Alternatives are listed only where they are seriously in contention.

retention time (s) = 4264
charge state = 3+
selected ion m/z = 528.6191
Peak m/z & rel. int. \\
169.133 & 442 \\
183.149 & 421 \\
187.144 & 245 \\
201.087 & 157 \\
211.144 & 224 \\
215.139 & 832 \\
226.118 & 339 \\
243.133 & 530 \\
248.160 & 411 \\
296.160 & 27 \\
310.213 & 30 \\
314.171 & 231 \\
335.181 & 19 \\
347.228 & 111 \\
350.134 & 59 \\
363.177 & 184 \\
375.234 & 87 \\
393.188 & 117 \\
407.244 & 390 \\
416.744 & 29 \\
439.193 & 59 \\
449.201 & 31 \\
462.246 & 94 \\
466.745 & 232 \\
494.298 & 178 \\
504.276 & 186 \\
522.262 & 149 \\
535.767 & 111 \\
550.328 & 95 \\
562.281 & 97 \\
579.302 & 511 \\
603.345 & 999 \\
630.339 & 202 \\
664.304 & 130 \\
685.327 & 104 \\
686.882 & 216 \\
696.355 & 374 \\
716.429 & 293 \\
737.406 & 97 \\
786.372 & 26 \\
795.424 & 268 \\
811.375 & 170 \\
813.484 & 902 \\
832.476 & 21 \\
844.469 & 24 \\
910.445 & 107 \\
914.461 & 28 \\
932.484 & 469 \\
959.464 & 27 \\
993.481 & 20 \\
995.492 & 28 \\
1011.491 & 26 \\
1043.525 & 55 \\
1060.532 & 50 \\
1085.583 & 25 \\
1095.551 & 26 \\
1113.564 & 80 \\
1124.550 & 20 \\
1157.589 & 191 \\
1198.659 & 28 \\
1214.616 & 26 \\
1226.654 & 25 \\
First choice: LEALPQHVSDFVTK, 99%
Calculated monoisotopic mass: 1582.8355 Da | Precursor error: -0.0 ppm | Explained intensity: 44% | Bond coverage: 10 of 13 | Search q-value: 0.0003 | From protein: Apolipoprotein B-100 isoform X1 (apobb.1, A0A1S3M8X5) | Order not fixed by the main ion series: L1-E2, S9-D10, T13-K14
Assigned peaks:
mz,ion
215.139,a2
243.133,b2
579.302,y10^2
932.484,y8
248.160,y2
696.355,y6
795.424,y7
466.745,y8^2
314.171,b3
1157.589,y10
363.177,internal-PQH
494.298,y4
522.262,y9-17^2
664.304,internal-PQHVSD
347.228,y3
462.246,internal-PQHV
350.134,internal-SDF
439.193,internal-HVSD
1060.532,y9
449.201,internal-VSDF
296.160,b3-18

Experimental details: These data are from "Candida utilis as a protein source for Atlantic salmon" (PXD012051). The sample derives from Salmo salar. Experimental condition: material: blood plasma. Digestion of the proteins employed trypsin. The data come from Q Exactive.